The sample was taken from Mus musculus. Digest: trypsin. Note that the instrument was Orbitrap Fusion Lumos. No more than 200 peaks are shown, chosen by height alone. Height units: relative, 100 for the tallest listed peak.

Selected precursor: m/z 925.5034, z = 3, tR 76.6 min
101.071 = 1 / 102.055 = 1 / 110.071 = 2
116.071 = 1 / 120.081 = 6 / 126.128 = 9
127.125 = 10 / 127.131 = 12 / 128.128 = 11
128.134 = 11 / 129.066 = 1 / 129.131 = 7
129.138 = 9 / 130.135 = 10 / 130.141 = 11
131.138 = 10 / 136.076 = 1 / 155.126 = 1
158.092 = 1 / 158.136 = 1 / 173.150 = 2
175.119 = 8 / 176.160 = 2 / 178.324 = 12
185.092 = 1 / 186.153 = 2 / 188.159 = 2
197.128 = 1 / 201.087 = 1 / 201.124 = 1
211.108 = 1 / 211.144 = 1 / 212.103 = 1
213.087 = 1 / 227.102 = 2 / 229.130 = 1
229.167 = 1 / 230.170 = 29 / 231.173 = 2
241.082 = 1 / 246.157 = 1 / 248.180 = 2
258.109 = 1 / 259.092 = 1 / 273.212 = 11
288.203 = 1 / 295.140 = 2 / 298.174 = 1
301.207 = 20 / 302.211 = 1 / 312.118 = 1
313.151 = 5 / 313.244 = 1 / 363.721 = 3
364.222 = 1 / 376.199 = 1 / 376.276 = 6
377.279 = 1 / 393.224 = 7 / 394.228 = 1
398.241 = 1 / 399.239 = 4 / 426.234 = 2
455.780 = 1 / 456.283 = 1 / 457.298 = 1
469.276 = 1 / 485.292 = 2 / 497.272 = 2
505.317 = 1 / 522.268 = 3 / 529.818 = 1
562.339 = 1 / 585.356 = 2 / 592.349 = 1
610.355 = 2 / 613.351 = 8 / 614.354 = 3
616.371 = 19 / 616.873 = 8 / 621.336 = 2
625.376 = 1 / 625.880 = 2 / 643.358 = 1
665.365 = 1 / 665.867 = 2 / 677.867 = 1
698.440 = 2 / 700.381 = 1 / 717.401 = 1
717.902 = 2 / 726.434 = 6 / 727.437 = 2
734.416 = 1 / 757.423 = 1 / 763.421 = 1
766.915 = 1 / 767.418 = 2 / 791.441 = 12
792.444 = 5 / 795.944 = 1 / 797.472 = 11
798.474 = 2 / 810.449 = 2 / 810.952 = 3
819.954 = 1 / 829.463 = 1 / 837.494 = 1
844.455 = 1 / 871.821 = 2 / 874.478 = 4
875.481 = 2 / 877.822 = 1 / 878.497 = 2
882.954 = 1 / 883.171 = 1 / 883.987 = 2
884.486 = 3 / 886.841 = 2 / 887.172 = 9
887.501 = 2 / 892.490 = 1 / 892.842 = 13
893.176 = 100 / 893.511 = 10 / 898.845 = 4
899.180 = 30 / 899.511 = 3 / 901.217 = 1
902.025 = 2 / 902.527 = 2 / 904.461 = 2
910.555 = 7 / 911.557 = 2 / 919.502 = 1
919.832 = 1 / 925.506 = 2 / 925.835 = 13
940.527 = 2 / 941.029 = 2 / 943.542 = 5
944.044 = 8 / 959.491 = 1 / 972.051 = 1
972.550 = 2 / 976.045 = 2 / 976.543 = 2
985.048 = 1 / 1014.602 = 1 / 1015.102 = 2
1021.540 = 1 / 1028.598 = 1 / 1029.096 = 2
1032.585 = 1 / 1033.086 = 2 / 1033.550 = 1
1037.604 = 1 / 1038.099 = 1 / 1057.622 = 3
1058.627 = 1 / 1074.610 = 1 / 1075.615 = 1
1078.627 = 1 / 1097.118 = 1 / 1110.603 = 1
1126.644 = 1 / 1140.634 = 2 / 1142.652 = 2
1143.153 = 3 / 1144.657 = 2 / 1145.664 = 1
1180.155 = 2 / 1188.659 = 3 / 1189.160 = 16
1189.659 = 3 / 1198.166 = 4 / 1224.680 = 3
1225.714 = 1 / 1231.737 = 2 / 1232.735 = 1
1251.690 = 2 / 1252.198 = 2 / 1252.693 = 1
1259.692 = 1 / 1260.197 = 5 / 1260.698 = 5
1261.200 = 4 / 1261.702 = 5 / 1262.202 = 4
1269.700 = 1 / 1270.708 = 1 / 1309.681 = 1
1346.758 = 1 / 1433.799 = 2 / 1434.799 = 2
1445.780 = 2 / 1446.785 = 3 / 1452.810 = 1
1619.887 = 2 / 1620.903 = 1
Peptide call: (tmt)-APSQLALFSVSDK(tmt)T(ph)GLVEFAR, 0.95
Formula: C117[13C]8H203N28[15N]2O38P
Precursor mass error: +2.2 ppm
Intensity explained: 54%
Source protein: Bifunctional purine biosynthesis protein ATIC (Atic, Q9CWJ9)
Position in protein: 2-22
Fragment assignments:
175.119 → y1
246.157 → y2
393.224 → y3
522.268 → y4
621.336 → y5
734.416 → y6
791.441 → y7
665.365 → y9++
301.207 → b1
485.292 → b3
613.351 → b4
726.434 → b5
797.472 → b6
910.555 → b7
1057.622 → b8
1144.657 → b9
1445.780 → b12
902.025 → b13++
158.092 → y1-NH3
229.130 → y2-NH3
376.199 → y3-NH3
874.478 → y8-H3PO4
1231.737 → y9-H3PO4
616.371 → y9-H3PO4++
1346.758 → y10-H3PO4
1433.799 → y11-H3PO4
1619.887 → y13-H3PO4
810.449 → y13-H3PO4++
883.987 → y14-H3PO4++
940.527 → y15-H3PO4++
976.045 → y16-H3PO4++
1032.585 → y17-H3PO4++
1188.659 → y20-H3PO4++
1126.644 → b9-H2O
1225.714 → b10-H2O
943.542 → b14-H3PO4++
972.051 → b15-H3PO4++
1028.598 → b16-H3PO4++
1142.652 → b18-H3PO4++
273.212 → a1
457.298 → a3
585.356 → a4
698.440 → a5
892.842 → prec-H3PO4+++
919.502 → prec-H2O+++
925.506 → prec+++
295.140 → int(PSQ-H2O)
313.151 → int(PSQ)
426.234 → int(PSQL)
497.272 → int(PSQLA)
610.355 → int(PSQLAL)
101.071 → imm Q
102.055 → imm E
120.081 → imm F
230.170 → cleaved tag
126.128 → tag reporter
127.125 → tag reporter
127.131 → tag reporter
128.128 → tag reporter
128.134 → tag reporter
129.131 → tag reporter
129.138 → tag reporter
130.135 → tag reporter
130.141 → tag reporter
131.138 → tag reporter
231.173 → cleaved tag isotope
302.211 → b1 isotope
394.228 → y3 isotope
614.354 → b4 isotope
616.873 → y9-H3PO4++ isotope
665.867 → y9++ isotope
727.437 → b5 isotope
792.444 → y7 isotope
798.474 → b6 isotope
810.952 → y13-H3PO4++ isotope
875.481 → y8-H3PO4 isotope
884.486 → y14-H3PO4++ isotope
902.527 → b13++ isotope
911.557 → b7 isotope
919.832 → prec-H2O+++ isotope
941.029 → y15-H3PO4++ isotope
944.044 → b14-H3PO4++ isotope
972.550 → b15-H3PO4++ isotope
976.543 → y16-H3PO4++ isotope
1029.096 → b16-H3PO4++ isotope
1033.086 → y17-H3PO4++ isotope
1058.627 → b8 isotope
1143.153 → b18-H3PO4++ isotope
1145.664 → b9 isotope
1232.735 → y9-H3PO4 isotope
1434.799 → y11-H3PO4 isotope
1446.785 → b12 isotope
1620.903 → y13-H3PO4 isotope